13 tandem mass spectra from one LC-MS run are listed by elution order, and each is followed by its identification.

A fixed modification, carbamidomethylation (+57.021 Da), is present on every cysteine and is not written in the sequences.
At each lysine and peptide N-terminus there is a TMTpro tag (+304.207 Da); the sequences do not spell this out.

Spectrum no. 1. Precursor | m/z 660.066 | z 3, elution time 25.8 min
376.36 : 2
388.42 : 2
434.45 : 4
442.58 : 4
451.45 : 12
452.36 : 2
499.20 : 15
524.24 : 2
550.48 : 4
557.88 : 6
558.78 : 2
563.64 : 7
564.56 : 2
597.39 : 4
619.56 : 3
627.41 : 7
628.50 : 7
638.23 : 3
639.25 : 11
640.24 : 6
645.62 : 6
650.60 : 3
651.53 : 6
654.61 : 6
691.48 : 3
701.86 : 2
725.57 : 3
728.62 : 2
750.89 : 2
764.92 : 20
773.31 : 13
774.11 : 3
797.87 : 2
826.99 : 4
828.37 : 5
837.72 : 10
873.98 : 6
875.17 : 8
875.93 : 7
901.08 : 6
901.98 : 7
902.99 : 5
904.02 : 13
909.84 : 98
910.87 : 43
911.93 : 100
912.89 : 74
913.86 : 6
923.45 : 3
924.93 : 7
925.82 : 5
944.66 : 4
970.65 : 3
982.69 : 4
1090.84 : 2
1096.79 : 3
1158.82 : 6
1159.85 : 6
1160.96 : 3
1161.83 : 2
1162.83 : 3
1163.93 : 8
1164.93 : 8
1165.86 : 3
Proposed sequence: EYQQELKK
Confidence: fairly confident, 90%
Mods: only the fixed ones
Chemical formula: C71[13C]21H151N15[15N]6O25
Explained intensity: 12%
Backbone bonds with an ion: 5 of 7
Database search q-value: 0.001
What each peak is: y1+ = 451.45 | y1+ iso1 = 452.36 | y3++ = 499.20 | b2+ = 597.39 | y5++ = 627.41 | y6++ = 691.48 | b7++ = 764.92 | y7++ = 773.31

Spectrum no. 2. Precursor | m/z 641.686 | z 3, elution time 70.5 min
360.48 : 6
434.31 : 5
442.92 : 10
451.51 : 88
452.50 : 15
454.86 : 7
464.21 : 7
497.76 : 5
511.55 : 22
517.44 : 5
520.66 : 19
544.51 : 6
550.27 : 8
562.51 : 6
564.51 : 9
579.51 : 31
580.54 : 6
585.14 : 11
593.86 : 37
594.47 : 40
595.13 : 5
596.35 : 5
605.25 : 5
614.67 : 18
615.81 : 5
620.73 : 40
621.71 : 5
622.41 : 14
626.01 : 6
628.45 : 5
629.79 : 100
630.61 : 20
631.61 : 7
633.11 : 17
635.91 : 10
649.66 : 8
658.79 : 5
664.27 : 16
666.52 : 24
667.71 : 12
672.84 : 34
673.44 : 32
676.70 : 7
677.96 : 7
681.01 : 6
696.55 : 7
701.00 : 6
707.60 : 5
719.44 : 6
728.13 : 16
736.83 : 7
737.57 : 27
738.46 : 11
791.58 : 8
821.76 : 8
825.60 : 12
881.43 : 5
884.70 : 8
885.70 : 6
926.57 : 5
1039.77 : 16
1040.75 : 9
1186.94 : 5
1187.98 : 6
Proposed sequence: DYLETLM(+15.99)ASQK
Confidence: confident, 99%
Mods: oxidation on M7
Chemical formula: C72[13C]14H141N15[15N]4O27S
Explained intensity: 65%
Backbone bonds with an ion: 8 of 10
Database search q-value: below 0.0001
What each peak is: y5++ = 442.92 | y1+ = 451.51 | y1+ iso1 = 452.50 | b5-H2O++ = 454.86 | b6-H2O++ = 511.55 | b6++ = 520.66 | y2-NH3+ = 562.51 | y2+ = 579.51 | y2+ iso1 = 580.54 | b7-H2O++ = 585.14 | b7++ = 593.86 | y8++ = 614.67 | b8-H2O++ = 620.73 | b8++ = 629.79 | precursor-H2O+++ = 635.91 | y3+ = 666.52 | y3+ iso1 = 667.71 | b9++ = 672.84 | b3+ = 696.55 | b10-H2O++ = 728.13 | y4+ = 737.57 | y4+ iso1 = 738.46 | b4+ = 825.60 | y5+ = 884.70 | b5+ = 926.57 | b6+ = 1039.77 | b6+ iso1 = 1040.75

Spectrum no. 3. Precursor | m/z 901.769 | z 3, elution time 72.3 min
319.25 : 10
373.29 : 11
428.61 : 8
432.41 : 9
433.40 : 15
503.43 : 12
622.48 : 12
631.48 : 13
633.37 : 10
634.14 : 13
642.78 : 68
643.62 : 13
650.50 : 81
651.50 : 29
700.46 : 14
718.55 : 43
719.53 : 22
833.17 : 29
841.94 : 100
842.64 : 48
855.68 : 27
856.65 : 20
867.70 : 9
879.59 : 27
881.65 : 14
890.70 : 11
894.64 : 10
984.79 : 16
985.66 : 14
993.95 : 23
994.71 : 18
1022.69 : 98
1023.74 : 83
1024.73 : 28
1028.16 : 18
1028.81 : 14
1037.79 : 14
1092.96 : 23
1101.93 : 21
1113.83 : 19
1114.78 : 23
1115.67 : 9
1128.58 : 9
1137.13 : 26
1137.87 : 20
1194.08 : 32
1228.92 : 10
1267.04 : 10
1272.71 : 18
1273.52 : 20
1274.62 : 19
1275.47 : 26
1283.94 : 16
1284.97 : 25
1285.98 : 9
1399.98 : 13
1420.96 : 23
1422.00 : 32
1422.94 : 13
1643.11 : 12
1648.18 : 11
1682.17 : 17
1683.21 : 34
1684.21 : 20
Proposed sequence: QGCPFQPWDGLEEHSQALSGR
Confidence: confident, 99%
Mods: only the fixed ones
Chemical formula: C111[13C]7H176N32[15N]2O37S
Explained intensity: 34%
Backbone bonds with an ion: 12 of 20
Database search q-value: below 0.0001
What each peak is: y3+ = 319.25 | y8++ or y12+++ = 428.61 | y4+ = 432.41 | b1+ = 433.40 | y5+ = 503.43 | a3+ = 622.48 | y6+ = 631.48 | y12++ = 642.78 | b3+ = 650.50 | b3+ iso1 = 651.50 | y7+ = 718.55 | y8+ = 855.68 | b5+ = 894.64 | y9+ or b14-H2O++ = 984.79 | b14++ = 993.95 | b6+ = 1022.69 | y10+ = 1113.83 | b9+ = 1420.96

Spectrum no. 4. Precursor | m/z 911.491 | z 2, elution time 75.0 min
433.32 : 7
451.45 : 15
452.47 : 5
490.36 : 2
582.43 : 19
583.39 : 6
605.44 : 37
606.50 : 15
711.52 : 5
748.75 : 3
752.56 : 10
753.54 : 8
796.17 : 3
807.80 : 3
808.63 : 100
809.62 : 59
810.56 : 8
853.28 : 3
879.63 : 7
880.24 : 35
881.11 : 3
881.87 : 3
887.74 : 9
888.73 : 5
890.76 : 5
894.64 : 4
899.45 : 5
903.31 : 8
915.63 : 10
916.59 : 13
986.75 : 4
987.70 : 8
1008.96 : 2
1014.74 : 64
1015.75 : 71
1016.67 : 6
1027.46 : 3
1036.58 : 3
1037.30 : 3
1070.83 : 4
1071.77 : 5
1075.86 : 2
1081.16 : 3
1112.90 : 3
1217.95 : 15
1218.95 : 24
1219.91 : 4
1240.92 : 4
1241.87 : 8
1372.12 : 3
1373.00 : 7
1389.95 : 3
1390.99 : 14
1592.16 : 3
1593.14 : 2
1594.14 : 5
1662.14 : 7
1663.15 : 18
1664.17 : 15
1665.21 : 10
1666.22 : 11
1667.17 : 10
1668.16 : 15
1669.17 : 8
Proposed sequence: QGDFYVPEMK
Confidence: confident, 99%
Mods: only the fixed ones
Chemical formula: C71[13C]14H130N14[15N]4O23S
Explained intensity: 49%
Backbone bonds with an ion: 9 of 9
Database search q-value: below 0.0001
What each peak is: b1+ = 433.32 | y1+ = 451.45 | y1+ iso1 = 452.47 | b2+ = 490.36 | y2+ = 582.43 | y2+ iso1 = 583.39 | b3+ = 605.44 | b3+ iso1 = 606.50 | y3+ = 711.52 | b4+ = 752.56 | y4+ = 808.63 | y4+ iso1 = 809.62 | b5+ = 915.63 | a6+ = 986.75 | b6+ = 1014.74 | y6+ = 1070.83 | y7+ = 1217.95 | b8+ = 1240.92 | y9+ = 1389.95

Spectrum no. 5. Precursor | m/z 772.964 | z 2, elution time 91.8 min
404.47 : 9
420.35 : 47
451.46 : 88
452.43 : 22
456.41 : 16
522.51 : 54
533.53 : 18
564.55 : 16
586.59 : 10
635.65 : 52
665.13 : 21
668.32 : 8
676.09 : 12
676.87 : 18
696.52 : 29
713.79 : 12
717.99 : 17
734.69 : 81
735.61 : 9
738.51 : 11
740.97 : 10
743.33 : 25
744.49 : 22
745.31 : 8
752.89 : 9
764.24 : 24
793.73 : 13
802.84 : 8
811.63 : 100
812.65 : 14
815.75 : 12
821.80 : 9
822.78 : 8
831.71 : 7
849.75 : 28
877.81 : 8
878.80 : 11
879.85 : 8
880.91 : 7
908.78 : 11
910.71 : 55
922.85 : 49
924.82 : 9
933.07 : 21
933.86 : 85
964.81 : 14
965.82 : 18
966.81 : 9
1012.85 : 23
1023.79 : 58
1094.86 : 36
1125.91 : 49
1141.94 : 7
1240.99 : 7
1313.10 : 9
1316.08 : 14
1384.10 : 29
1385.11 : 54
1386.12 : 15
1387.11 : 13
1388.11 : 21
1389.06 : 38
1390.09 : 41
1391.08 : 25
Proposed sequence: DLYDVLAK
Confidence: confident, 99%
Mods: only the fixed ones
Chemical formula: C59[13C]14H119N11[15N]4O20
Explained intensity: 50%
Backbone bonds with an ion: 7 of 7
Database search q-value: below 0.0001
What each peak is: b1+ = 420.35 | y1+ = 451.46 | y1+ iso1 = 452.43 | y2+ = 522.51 | b2+ = 533.53 | y3+ = 635.65 | b3+ = 696.52 | y4+ = 734.69 | y4+ iso1 = 735.61 | precursor-H2O++ = 764.24 | b4+ = 811.63 | b4+ iso1 = 812.65 | y5-H2O+ = 831.71 | y5+ = 849.75 | b5+ = 910.71 | y6+ = 1012.85 | b6+ = 1023.79 | b7+ = 1094.86 | y7+ = 1125.91

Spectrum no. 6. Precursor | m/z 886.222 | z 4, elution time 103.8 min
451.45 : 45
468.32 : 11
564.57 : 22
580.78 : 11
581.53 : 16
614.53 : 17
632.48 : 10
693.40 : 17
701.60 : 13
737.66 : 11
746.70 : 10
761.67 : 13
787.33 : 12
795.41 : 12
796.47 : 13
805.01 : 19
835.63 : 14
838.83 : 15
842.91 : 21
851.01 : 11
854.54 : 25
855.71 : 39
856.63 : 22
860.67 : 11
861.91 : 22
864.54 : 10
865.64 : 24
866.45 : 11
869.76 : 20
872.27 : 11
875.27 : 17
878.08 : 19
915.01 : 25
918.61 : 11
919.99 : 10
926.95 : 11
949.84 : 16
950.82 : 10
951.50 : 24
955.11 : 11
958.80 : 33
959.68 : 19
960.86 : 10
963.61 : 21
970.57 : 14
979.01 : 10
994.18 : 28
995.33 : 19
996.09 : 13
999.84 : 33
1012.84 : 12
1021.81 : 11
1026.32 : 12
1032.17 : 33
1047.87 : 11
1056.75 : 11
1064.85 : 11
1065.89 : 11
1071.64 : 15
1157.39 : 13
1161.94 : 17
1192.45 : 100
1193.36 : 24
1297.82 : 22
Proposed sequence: FEPPREPGWLGEGASPGAGGGAPLQEELK
Confidence: fairly confident, 90%
Mods: only the fixed ones
Chemical formula: C147[13C]14H247N37[15N]4O48
Explained intensity: 11%
Backbone bonds with an ion: 6 of 28
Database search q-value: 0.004
What each peak is: y1+ = 451.45 | y2+ = 564.57 | b2+ = 581.53 | y3+ = 693.40 | y12++ = 737.66 | y20++ = 1071.64

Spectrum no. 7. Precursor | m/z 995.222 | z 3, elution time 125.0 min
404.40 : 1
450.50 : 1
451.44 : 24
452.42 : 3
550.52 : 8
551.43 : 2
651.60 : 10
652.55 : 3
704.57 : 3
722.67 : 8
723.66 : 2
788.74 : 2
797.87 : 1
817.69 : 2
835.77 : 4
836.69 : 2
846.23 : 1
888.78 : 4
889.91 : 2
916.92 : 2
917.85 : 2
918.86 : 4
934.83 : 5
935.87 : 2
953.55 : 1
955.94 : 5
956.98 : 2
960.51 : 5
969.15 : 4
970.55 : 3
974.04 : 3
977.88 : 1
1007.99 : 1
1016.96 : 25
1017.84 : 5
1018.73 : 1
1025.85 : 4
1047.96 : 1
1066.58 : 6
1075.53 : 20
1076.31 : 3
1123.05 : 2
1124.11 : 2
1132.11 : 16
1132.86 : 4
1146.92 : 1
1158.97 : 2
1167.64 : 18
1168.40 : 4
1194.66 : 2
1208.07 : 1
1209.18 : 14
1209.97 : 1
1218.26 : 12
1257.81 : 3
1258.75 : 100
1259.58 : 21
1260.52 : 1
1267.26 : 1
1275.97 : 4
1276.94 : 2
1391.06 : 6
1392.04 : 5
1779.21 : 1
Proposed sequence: VLNGTVEEEDPYQGTIVLATVK
Confidence: confident, 99%
Mods: only the fixed ones
Chemical formula: C121[13C]14H221N27[15N]4O43
Explained intensity: 39%
Backbone bonds with an ion: 11 of 21
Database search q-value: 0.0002
What each peak is: y1+ = 451.44 | y1+ iso1 = 452.42 | y2+ = 550.52 | y2+ iso1 = 551.43 | y3+ = 651.60 | y3+ iso1 = 652.55 | y4-H2O+ = 704.57 | y4+ = 722.67 | y4+ iso1 = 723.66 | y5+ = 835.77 | y5+ iso1 = 836.69 | b6+ = 888.78 | b6+ iso1 = 889.91 | y6-H2O+ = 916.92 | y6-H2O+ iso1 = 917.85 | b14++ = 918.86 | y6+ = 934.83 | y6+ iso1 = 935.87 | b15++ = 969.15 | b16-H2O++ = 1016.96 | b16++ = 1025.85 | b17++ = 1075.53 | b9-H2O+ = 1257.81 | b9+ = 1275.97 | b9+ iso1 = 1276.94 | b10+ = 1391.06 | b10+ iso1 = 1392.04

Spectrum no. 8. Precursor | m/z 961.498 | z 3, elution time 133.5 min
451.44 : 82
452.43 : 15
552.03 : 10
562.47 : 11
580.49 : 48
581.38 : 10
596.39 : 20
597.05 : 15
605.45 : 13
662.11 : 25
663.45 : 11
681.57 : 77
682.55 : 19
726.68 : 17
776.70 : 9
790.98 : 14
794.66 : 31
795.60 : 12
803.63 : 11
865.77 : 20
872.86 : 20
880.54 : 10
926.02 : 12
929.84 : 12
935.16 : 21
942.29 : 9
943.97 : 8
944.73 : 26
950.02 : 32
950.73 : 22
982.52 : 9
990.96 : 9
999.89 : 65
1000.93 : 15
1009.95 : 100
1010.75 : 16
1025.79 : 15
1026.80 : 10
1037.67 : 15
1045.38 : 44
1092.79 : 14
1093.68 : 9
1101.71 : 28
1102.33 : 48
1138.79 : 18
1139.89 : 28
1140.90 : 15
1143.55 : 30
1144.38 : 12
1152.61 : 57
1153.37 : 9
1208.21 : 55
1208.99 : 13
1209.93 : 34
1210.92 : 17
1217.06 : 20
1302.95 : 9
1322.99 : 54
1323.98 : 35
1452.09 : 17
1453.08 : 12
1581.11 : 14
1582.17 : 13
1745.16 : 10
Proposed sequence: QLQEFSTAIEEYNCALTEK
Confidence: confident, 99%
Mods: only the fixed ones
Chemical formula: C114[13C]14H202N26[15N]4O42S
Explained intensity: 67%
Backbone bonds with an ion: 15 of 18
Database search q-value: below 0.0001
What each peak is: y1+ = 451.44 | y1+ iso1 = 452.43 | y2-H2O+ = 562.47 | y2+ = 580.49 | y2+ iso1 = 581.38 | b9++ = 662.11 | y3+ = 681.57 | y3+ iso1 = 682.55 | b10++ = 726.68 | y4-H2O+ = 776.70 | b11++ = 790.98 | y4+ = 794.66 | y4+ iso1 = 795.60 | b4+ = 803.63 | y5+ = 865.77 | b12++ = 872.86 | b13++ = 929.84 | b5+ = 950.73 | b14++ = 1009.95 | y6+ = 1025.79 | y6+ iso1 = 1026.80 | b6+ = 1037.67 | b15++ = 1045.38 | b16-H2O++ = 1092.79 | b16++ = 1101.71 | b7+ = 1138.79 | y7+ = 1139.89 | y7+ iso1 = 1140.90 | b17-H2O++ = 1143.55 | b8+ = 1209.93 | b8+ iso1 = 1210.92 | b18++ or y18-H2O++ = 1217.06 | y8+ = 1302.95 | b9+ = 1322.99 | b9+ iso1 = 1323.98 | b10+ = 1452.09 | b10+ iso1 = 1453.08 | b11+ = 1581.11 | b11+ iso1 = 1582.17 | y12+ = 1745.16

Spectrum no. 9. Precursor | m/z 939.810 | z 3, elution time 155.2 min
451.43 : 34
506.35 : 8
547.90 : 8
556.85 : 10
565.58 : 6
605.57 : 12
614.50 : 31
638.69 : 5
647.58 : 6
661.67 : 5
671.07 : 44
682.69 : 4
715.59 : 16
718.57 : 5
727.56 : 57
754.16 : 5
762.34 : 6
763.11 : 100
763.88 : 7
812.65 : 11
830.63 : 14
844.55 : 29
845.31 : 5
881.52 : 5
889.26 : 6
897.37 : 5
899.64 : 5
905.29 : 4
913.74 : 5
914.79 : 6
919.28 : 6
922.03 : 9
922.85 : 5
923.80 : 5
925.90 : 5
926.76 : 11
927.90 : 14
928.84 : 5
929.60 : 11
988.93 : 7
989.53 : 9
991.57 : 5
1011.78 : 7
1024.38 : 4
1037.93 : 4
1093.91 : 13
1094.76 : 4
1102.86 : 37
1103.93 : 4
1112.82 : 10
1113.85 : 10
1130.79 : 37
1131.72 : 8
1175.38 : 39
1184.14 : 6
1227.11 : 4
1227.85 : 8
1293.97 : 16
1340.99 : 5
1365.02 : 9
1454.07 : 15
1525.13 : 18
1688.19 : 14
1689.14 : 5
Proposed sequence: VYDEEATDLLAYWNDTYK
Confidence: confident, 99%
Mods: only the fixed ones
Chemical formula: C117[13C]14H191N23[15N]4O41
Explained intensity: 74%
Backbone bonds with an ion: 11 of 17
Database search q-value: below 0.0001
What each peak is: y1+ = 451.43 | y2+ = 614.50 | y7++ = 647.58 | b9++ = 671.07 | b3+ = 682.69 | y3+ = 715.59 | b10-H2O++ = 718.57 | b10++ = 727.56 | b11-H2O++ = 754.16 | b11++ = 763.11 | y4-H2O+ = 812.65 | y4+ = 830.63 | b12++ = 844.55 | y5-H2O+ = 926.76 | b6+ = 1011.78 | b16-H2O++ = 1093.91 | b16++ = 1102.86 | b7+ or y6-H2O+ = 1112.82 | y6-NH3+ = 1113.85 | y6+ = 1130.79 | y6+ iso1 = 1131.72 | b17-H2O++ = 1175.38 | b8+ = 1227.85 | y7+ = 1293.97 | b9+ = 1340.99 | y8+ = 1365.02 | b10+ = 1454.07 | b11+ = 1525.13 | b12+ = 1688.19 | b12+ iso1 = 1689.14

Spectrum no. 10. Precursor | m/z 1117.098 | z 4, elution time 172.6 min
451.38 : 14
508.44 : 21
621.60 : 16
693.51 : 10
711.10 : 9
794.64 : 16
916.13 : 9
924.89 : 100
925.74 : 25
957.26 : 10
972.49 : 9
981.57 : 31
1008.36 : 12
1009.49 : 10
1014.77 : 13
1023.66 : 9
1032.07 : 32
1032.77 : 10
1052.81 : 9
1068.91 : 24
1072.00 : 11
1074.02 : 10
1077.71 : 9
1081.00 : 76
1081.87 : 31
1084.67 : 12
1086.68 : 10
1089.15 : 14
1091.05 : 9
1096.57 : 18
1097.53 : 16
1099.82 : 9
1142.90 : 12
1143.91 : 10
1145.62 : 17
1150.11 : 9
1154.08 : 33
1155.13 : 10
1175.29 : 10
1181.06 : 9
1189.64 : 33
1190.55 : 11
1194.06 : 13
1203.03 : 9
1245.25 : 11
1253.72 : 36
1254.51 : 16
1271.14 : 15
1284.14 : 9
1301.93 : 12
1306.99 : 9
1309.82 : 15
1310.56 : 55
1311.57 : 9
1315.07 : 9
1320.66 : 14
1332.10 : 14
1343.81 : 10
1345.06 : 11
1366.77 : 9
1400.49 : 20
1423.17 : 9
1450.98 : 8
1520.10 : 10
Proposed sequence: M(+15.99)IQTPDADLDVTNIIQADEPTTLTTNALDLNSVLGK
Confidence: fairly confident, 90%
Mods: oxidation on M1
Chemical formula: C180[13C]14H324N44[15N]4O68S
Explained intensity: 38%
Backbone bonds with an ion: 12 of 35
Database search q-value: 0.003
What each peak is: y1+ = 451.38 | y2+ = 508.44 | y3+ = 621.60 | b3+ = 693.51 | b4+ = 794.64 | b14++ = 924.89 | y17++ = 1032.07 | b7+ = 1077.71 | b17++ = 1081.00 | y18++ = 1096.57 | y19++ = 1154.08 | y20++ = 1189.64 | b19++ = 1203.03 | b21++ = 1301.93 | y22++ = 1309.82

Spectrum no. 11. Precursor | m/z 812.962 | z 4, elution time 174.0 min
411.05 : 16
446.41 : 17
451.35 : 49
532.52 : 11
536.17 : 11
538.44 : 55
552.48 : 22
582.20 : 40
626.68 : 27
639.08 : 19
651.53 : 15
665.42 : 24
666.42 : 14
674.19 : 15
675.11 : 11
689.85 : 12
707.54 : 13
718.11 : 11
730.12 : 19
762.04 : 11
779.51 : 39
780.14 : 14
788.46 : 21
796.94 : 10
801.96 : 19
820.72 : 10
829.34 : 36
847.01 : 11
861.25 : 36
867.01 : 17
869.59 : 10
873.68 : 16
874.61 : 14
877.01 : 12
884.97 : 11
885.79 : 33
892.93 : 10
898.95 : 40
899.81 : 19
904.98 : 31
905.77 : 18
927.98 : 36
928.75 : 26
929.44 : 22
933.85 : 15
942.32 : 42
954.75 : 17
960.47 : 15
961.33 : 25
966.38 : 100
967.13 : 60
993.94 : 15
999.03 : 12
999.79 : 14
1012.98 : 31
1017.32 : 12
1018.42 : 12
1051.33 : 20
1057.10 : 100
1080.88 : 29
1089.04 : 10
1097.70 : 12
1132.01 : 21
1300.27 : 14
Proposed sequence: QALQELTQNQVVLLDTLEQEISK
Confidence: confident, 99%
Mods: only the fixed ones
Chemical formula: C130[13C]14H244N32[15N]4O47
Explained intensity: 24%
Backbone bonds with an ion: 11 of 22
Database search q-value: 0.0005
What each peak is: y1+ = 451.35 | y2+ = 538.44 | y3+ = 651.53 | b11++ = 779.51 | y11++ = 796.94 | b12++ = 829.34 | b13++ = 885.79 | b14++ = 942.32 | y14++ = 960.47 | b15++ = 999.79 | y15++ = 1017.32 | b17-H2O++ = 1097.70 | y17++ = 1132.01

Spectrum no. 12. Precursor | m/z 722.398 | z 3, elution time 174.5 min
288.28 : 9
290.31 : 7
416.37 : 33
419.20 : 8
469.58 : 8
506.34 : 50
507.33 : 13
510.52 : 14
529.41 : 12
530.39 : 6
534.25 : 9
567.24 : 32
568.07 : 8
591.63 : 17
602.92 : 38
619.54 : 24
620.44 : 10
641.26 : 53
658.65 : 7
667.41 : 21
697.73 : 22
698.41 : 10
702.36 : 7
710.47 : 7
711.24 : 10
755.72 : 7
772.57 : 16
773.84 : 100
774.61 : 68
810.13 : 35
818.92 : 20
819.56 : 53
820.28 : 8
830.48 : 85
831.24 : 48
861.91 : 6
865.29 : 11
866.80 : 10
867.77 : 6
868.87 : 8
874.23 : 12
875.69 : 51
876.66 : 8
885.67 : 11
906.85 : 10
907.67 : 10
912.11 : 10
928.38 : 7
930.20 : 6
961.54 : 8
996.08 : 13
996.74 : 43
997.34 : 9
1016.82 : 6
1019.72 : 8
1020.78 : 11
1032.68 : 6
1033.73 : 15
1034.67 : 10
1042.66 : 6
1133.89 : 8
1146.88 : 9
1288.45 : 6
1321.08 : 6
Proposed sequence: GDVTFLEDVLNEIQLR
Confidence: fairly confident, 90%
Mods: only the fixed ones
Chemical formula: C90[13C]7H158N22[15N]2O31
Explained intensity: 26%
Backbone bonds with an ion: 8 of 15
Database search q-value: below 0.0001
What each peak is: y2+ = 288.28 | y3+ = 416.37 | y4+ = 529.41 | b8++ = 591.63 | b9++ = 641.26 | y5+ = 658.65 | b10++ = 697.73 | y6+ = 772.57 | b12-H2O++ = 810.13 | b12++ = 818.92 | b13-H2O++ = 866.80 | b13++ = 875.69 | y7+ = 885.67 | b15++ = 996.08

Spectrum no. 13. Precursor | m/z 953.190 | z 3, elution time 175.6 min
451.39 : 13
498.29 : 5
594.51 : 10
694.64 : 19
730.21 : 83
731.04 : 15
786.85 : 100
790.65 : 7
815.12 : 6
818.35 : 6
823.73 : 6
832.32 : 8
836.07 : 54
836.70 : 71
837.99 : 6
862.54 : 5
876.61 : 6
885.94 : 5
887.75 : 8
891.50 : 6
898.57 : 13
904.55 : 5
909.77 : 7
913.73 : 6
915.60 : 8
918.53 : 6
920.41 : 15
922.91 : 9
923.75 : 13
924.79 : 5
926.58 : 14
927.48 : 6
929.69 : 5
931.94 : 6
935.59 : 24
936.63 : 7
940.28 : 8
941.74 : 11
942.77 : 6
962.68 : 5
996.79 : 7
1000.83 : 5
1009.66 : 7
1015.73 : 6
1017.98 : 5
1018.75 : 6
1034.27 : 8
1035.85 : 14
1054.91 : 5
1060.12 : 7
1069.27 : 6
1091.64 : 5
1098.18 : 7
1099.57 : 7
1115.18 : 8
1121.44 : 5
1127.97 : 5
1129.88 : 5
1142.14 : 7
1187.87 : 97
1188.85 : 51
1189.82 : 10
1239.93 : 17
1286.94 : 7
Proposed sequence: GLLWLLEEEALVPGASEDTLLER
Confidence: fairly confident, 90%
Mods: only the fixed ones
Chemical formula: C123[13C]7H210N28[15N]2O41
Explained intensity: 51%
Backbone bonds with an ion: 7 of 22
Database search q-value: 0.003
What each peak is: y11++ = 594.51 | b9++ = 694.64 | b10++ = 730.21 | b11++ = 786.85 | b12++ = 836.07 | b5+ = 887.75 | y17-H2O++ = 920.41 | y17++ = 929.69 | b6+ = 1000.83 | b7+ = 1129.88 | y11+ = 1187.87 | y11+ iso1 = 1188.85 | y22-H2O++ = 1239.93

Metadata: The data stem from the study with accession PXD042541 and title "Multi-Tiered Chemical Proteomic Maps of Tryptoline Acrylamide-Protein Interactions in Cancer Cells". Biological source: Homo sapiens. Protease used: trypsin. Fragmentation was done with CID. Low-resolution MS/MS; allow 0.5 m/z on fragment masses.